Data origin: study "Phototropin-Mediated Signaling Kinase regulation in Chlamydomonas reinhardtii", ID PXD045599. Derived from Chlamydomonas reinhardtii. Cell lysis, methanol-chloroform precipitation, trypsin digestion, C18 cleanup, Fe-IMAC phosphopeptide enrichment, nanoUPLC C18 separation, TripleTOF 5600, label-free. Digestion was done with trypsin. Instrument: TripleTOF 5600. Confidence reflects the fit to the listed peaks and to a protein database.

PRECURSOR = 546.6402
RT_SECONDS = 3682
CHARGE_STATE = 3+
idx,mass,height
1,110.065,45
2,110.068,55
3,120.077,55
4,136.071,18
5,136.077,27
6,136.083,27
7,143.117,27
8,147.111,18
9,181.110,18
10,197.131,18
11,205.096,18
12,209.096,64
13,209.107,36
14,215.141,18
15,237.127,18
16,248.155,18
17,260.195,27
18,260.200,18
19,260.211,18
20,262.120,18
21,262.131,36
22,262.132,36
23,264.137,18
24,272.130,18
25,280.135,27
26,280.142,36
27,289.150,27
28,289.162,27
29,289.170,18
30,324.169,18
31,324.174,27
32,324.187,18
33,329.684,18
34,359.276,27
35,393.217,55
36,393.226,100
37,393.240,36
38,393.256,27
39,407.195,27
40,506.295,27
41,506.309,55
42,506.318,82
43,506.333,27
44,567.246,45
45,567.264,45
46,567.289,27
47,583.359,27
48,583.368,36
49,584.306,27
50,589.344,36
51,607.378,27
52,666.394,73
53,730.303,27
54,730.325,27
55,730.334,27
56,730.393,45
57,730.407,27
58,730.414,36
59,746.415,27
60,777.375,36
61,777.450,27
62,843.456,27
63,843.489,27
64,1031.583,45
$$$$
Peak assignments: 110.068 immonium H, 147.111 y1, 181.110 a2, 209.107 b2, 260.195 y2, 262.131 b3-H2O, 280.142 b3, 324.169 int SHV, 393.226 b4, 506.309 b5, 583.359 y5, 589.344 b6-H2O, 666.394 y6-CH4SO, 730.393 y6, 746.415 b14++, 843.489 y7
Peptide matches:
* HAALLTSTLM[+15.9949]SHVLK	almost certain
Modifications: oxidation on M10
Chemical formula: C72H124N20O21S
Error: +1.0 ppm
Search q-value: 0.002
Protein: Thiamine thiazole synthase, chloroplastic (THI1, A8J9T5)
Protein's organism: Chlamydomonas reinhardtii
Measured neutral mass: 1636.899 Da